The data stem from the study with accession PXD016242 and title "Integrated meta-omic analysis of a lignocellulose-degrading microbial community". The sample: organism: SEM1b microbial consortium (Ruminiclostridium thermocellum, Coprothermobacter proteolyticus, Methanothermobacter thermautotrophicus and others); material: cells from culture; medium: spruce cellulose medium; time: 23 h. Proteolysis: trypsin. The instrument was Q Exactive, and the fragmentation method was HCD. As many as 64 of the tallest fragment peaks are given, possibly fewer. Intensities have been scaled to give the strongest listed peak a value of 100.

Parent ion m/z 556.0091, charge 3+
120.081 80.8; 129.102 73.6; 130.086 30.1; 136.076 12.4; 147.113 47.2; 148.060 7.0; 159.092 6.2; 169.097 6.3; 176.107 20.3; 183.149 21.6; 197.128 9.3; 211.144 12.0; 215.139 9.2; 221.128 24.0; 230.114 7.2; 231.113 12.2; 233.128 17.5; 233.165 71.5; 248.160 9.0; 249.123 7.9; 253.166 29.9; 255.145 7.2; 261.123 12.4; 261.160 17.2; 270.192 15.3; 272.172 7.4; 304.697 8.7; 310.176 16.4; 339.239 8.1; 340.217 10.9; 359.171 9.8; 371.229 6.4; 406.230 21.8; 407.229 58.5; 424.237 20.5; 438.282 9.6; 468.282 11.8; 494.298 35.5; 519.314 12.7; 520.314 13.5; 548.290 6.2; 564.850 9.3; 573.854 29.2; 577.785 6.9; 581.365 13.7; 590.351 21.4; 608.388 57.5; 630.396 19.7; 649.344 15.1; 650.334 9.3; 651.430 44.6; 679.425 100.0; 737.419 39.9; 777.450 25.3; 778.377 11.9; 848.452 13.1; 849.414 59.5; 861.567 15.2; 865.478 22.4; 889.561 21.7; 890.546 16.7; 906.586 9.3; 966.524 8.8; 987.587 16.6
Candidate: LRPALGAPLKEIPYK
Confidence: almost certain
Modifications: none | Formula: C79H132N20O19 | Precursor mass error: +4.6 ppm | Protein match: Biotin and thiamin synthesis associated (Cthe_0654, A3DD60) | Protein positions: 268-282 | Species: Acetivibrio thermocellus | Residues the ladder does not order: L1-R2, P3-A4, L5-G6, P8-L9, K10-E11
Annotation: 129.10 [y(1)-H2O]; 130.09 [y(1)-NH3]; 136.08 [imm Y]; 147.11 [y(1)]; 169.10 [int PA]; 183.15 [int PL-CO]; 211.14 [int PL]; 233.13 [int PY-CO]; 253.17 [b(2)-NH3]; 261.12 [int PY]; 270.19 [b(2)]; 304.70 [b(6)++]; 310.18 [y(2)]; 339.24 [int PLK]; 340.22 [b(7)++]; 371.23 [int LKE]; 407.23 [y(3)]; 438.28 [b(4)]; 468.28 [int PLKE]; 494.30 [y(8)++]; 520.31 [y(4)]; 564.85 [b(11)-H2O++]; 573.85 [b(11)++]; 581.37 [int PLKEI]; 608.39 [b(6)]; 630.40 [b(12)++]; 651.43 [a(7)]; 679.43 [b(7)]; 777.45 [y(6)]; 861.57 [a(9)]; 889.56 [b(9)]; 987.59 [y(8)]